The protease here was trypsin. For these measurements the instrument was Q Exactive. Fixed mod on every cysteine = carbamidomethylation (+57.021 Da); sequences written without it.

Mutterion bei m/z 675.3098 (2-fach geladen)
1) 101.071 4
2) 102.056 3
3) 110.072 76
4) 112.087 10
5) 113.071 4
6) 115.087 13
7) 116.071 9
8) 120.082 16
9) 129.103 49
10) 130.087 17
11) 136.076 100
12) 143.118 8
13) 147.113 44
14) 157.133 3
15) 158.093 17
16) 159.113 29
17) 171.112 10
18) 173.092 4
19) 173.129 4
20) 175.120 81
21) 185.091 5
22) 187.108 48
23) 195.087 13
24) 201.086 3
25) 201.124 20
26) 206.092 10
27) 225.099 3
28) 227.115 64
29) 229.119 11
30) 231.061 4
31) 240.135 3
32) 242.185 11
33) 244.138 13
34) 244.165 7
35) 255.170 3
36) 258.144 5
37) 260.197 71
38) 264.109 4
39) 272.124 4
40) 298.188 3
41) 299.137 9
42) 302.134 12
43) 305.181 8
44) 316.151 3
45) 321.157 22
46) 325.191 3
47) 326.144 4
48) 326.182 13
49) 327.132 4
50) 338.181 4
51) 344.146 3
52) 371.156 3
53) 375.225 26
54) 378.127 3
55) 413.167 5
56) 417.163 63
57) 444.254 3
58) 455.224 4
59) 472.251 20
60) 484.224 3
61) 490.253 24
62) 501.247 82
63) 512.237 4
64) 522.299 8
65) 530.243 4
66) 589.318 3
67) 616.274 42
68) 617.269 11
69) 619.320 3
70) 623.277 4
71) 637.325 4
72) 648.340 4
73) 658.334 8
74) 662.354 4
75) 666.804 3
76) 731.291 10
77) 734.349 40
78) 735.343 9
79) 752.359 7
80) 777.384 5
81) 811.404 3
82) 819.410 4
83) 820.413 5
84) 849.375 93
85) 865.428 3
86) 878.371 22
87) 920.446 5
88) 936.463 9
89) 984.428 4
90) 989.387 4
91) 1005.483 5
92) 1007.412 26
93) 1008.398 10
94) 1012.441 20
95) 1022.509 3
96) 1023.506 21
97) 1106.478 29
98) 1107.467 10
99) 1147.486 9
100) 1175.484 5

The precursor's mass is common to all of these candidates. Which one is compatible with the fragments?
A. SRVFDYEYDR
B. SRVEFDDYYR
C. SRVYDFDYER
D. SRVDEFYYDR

B, peptide SRVEFDDYYR.

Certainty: confident
Labelled peaks: 102.056 E immonium; 112.087 R-NH3 immonium; 120.082 F immonium; 136.076 Y immonium; 158.093 y1-NH3; 175.120 y1; 201.124 int(VE-CO); 227.115 b2-NH3; 229.119 int(VE); 231.061 int(DD); 244.138 b2; 299.137 int(YY-CO); 321.157 y2-NH3; 326.182 b3-NH3; 327.132 int(YY); 338.181 y2; 378.127 int(FDD); 444.254 a4; 455.224 b4-NH3; 472.251 b4; 484.224 y3-NH3; 501.247 y3; 616.274 y4; 619.320 b5; 623.277 y9-NH3^2+; 666.804 precursor-NH3^2+; 731.291 y5; 734.349 b6; 849.375 b7; 878.371 y6; 989.387 y7-H2O; 1007.412 y7; 1012.441 b8; 1106.478 y8